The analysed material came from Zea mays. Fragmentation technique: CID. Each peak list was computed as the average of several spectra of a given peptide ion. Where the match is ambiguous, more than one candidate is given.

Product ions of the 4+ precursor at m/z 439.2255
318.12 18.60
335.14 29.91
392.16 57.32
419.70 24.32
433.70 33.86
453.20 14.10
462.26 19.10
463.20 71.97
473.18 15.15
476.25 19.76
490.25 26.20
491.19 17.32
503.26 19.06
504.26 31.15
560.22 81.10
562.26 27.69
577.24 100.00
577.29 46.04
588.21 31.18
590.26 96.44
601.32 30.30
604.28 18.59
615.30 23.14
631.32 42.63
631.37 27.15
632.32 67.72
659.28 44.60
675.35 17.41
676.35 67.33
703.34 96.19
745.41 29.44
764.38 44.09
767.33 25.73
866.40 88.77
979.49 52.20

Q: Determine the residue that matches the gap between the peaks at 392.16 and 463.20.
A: Measured gap 71.04 versus residue mass 71.04: a match to alanine (A).

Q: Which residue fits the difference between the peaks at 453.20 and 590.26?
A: Spacing 137.06 -> histidine (H), residue mass 137.06.

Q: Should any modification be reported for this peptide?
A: Yes, the peptide is modified: carbamidomethylation on C14.

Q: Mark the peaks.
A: 335.14 y2 | 392.16 y3 | 463.20 y4 | 577.24 y5 | 453.20 b4 | 590.26 b5 | 703.34 b6 | 866.40 b7 | 433.70 b7++ | 979.49 b8 | 490.25 b8++ | 318.12 y2-NH3 | 560.22 y5-NH3 | 659.28 y6-NH3 | 562.26 a5 | 675.35 a6 | 491.19 internal TDHH

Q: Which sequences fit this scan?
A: VTDHHIYLVVNAGC[+57.0215]R (confident)